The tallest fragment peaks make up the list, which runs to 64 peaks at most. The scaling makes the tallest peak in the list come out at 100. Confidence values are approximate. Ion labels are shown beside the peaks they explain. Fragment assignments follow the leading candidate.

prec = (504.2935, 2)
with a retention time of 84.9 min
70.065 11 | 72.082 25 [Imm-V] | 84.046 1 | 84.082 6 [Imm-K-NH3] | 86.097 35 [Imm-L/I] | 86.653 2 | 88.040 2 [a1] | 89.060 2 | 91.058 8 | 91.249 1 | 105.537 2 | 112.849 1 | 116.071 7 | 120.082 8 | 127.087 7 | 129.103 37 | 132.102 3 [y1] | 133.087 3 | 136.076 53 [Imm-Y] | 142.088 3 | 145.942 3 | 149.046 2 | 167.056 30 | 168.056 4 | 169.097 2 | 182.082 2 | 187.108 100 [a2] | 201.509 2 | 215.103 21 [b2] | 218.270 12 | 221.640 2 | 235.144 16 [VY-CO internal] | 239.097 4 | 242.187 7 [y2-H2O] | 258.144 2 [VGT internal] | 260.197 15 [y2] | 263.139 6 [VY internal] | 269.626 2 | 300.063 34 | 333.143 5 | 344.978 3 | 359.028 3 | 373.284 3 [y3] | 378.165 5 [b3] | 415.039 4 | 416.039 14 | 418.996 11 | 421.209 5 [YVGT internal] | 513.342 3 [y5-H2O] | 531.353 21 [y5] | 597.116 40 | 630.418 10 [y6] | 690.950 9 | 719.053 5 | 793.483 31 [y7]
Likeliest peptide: DVYVGTLKL
Posterior probability: 0.99
Also possible: none in contention
Mods: none
Precursor error: +2.5 ppm
Matched intensity: 56%
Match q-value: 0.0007
Organism: Homo sapiens
Neutral mass: 1006.572 Da

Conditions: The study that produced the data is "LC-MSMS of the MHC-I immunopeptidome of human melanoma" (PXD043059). Species sampled: Homo sapiens. Experimental condition: extract: MHC class I immunoprecipitated peptides. The peptides under study were measured in the absence of a protease digestion step. Instrument for these spectra: orbitrap.